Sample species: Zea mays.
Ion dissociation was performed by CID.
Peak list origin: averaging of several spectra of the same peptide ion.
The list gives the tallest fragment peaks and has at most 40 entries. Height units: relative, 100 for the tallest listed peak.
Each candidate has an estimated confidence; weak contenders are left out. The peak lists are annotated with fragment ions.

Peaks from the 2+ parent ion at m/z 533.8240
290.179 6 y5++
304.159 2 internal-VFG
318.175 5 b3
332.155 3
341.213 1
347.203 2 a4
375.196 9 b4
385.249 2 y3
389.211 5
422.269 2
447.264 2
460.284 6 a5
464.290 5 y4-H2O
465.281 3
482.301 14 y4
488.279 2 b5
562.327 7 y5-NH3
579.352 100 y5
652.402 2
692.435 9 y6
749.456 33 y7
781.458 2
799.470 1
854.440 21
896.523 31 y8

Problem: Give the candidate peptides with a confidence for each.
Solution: {"AVFGLPPLRP": "almost certain"}

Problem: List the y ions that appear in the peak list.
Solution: y3, y4, y5, y6, y7 and y8.